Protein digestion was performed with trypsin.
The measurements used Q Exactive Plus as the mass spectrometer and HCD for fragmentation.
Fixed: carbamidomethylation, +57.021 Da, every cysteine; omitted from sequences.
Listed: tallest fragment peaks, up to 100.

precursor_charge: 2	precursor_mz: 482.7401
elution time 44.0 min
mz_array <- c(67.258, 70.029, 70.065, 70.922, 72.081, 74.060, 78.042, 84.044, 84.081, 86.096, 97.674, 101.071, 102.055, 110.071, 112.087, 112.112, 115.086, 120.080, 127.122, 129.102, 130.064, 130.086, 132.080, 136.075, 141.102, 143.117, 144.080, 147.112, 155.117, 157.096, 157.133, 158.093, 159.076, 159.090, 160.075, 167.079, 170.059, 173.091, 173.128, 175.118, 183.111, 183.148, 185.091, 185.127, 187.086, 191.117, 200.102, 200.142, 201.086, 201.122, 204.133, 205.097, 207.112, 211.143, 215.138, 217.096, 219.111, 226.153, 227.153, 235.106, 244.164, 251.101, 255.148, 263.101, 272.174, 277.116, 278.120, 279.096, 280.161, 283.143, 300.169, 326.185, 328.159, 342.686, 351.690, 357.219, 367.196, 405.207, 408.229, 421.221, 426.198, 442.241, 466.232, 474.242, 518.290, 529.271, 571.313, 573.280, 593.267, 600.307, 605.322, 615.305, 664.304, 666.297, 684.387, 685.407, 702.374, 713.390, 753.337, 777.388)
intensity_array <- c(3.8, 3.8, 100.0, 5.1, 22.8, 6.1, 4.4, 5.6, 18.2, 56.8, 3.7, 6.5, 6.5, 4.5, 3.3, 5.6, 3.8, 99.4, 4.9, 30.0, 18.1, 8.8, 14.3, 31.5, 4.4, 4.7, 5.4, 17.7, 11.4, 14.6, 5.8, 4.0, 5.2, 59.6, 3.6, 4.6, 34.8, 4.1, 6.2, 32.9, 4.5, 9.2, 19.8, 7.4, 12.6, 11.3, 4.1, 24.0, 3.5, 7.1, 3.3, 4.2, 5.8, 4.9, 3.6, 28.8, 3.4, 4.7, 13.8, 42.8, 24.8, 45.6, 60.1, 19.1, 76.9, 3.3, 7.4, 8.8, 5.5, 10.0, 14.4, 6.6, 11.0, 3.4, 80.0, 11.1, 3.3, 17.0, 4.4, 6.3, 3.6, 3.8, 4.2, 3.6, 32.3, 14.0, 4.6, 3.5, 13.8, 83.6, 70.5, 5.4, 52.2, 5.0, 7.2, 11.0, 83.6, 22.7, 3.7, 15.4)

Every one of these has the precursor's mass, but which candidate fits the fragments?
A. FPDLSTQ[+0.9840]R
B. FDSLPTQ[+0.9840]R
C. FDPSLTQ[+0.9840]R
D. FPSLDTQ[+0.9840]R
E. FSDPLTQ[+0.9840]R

Answer: C

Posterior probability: 0.98
Ions assigned: [(175.12, "y1"), (405.21, "y3"), (518.29, "y4"), (605.32, "y5"), (702.37, "y6"), (351.69, "y6^2"), (263.10, "b2"), (158.09, "y1-NH3"), (342.69, "y6-H2O^2"), (235.11, "a2"), (70.07, "imm(P)"), (74.06, "imm(T)"), (86.10, "imm(L/I)"), (112.09, "imm(R-NH3)"), (120.08, "imm(F)")]